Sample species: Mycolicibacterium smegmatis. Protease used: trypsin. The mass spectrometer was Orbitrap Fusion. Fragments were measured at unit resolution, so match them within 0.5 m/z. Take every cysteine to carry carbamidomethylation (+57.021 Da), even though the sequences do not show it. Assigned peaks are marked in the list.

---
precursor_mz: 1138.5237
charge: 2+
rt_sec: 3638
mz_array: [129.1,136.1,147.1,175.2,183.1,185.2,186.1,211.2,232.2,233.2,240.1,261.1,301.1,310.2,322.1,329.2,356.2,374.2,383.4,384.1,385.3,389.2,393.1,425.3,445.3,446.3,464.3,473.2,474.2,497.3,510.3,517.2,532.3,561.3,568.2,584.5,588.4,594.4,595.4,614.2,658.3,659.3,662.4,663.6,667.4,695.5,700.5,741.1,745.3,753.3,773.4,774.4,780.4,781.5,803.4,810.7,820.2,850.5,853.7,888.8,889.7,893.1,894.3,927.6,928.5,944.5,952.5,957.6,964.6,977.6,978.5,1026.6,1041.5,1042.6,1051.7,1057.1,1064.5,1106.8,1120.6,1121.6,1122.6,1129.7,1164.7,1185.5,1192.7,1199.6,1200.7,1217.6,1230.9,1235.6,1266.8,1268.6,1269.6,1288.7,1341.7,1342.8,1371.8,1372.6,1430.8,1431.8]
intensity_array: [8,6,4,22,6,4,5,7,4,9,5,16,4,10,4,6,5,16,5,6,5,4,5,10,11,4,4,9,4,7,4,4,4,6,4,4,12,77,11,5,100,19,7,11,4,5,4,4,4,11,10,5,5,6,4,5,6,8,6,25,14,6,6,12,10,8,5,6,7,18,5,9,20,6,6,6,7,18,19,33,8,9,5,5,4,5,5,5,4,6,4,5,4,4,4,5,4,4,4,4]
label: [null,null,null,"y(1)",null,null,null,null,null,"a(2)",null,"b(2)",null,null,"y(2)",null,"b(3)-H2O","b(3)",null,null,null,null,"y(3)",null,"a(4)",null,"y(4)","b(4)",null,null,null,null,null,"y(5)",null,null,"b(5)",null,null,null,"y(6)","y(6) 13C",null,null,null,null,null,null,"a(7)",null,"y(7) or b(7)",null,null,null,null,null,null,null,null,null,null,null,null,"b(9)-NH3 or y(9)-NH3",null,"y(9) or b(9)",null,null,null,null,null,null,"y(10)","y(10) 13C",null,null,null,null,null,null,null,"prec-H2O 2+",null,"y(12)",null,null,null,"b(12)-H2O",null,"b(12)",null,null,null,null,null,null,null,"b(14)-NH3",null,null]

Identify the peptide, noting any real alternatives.
YPLVDGQGNFGSPGNDPPAAM[Oxidation]R (0.99)